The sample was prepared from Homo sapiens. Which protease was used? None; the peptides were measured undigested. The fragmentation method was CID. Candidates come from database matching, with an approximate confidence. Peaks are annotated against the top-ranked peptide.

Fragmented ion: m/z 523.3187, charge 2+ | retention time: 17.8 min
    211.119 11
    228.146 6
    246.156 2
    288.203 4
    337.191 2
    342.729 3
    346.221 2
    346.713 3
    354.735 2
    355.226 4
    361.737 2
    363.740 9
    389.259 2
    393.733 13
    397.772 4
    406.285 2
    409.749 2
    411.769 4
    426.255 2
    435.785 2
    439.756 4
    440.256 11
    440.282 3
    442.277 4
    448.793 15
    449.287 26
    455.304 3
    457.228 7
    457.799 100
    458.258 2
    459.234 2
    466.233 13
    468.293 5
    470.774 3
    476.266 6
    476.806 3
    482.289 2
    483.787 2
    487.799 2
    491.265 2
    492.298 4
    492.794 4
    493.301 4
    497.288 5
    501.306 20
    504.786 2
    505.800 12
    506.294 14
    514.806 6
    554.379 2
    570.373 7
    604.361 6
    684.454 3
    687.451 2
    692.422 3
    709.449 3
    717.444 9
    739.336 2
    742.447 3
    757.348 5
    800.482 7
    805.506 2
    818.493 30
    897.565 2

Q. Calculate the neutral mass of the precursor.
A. The m/z less the proton mass (1.00728), all multiplied by 2, is 1044.623 Da.

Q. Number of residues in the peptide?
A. 9 residues in total.

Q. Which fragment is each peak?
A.
ion	m/z
y(4)	476.266
y(5)	604.361
y(6)	717.444
y(7)	818.493
y(7)^2+	409.749
y(8)^2+	487.799
b(2)	228.146
b(4)	442.277
b(5)	570.373
b(6)^2+	363.740
b(8)^2+	448.793
y(4)-18	458.258
y(4)-17	459.234
y(7)-18	800.482
b(2)-17	211.119
b(6)-17	709.449
b(6)-18^2+	354.735
b(6)-17^2+	355.226
b(7)-17^2+	411.769
b(8)-17^2+	440.282
prec-17^2+	514.806

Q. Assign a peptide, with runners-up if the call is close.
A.
  ARTLKRLGM (0.99)

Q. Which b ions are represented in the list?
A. b2, b4, b5, b6 and b8.

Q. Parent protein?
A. Lysozyme C (LYZ, P61626), residues 27 to 35.

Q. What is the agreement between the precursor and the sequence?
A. Calculated m/z 523.3186 implies an error of +0.2 ppm.

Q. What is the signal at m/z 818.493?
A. m/z 818.493 represents y(7), namely the last 7 residues (TLKRLGM), charge 1+.